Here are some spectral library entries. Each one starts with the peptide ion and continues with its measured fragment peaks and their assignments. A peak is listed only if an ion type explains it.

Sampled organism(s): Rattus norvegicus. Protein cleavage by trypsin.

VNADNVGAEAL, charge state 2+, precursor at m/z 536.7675
(102.055, 59) <imm. E>,(132.102, 100) <y1>,(186.123, 10) <a2>,(203.139, 41) <y2>,(214.118, 26) <b2>,(285.155, 9) <b3>,(400.182, 9) <b4>,(497.197, 18) <b5-NH3>
(514.225, 22) <b5>,(653.287, 9) <b7-NH3>
Certainty: 99%

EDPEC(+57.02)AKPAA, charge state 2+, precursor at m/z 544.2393
(102.055, 23) <a1>,(133.043, 11) <imm. C(cam)>,(161.092, 9) <y2>,(217.082, 28) <a2>,(227.066, 33) <b2-H2O>,(245.076, 19) <b2>,(258.144, 100) <y3>,(324.118, 14) <b3-H2O>
(343.106, 8) <internal EC(+57.02)A-H2O>,(360.169, 25) <internal C(+57.02)AK>,(361.117, 16) <internal EC(+57.02)A>,(368.228, 9) <y4-H2O>,(386.239, 24) <y4>,(387.132, 50) <internal PEC(+57.02)>,(413.198, 8) <y8-H2O^2+>,(422.204, 63) <y8^2+>
(453.161, 5) <b4-H2O>,(457.276, 15) <y5>,(458.169, 29) <internal PEC(+57.02)A>,(471.200, 5) <y9-NH3^2+>,(586.264, 25) <internal PEC(+57.02)AK>,(617.306, 45) <y6>,(728.337, 10) <y7-H2O>,(746.349, 23) <y7>
(843.402, 13) <y8>
Certainty: 99%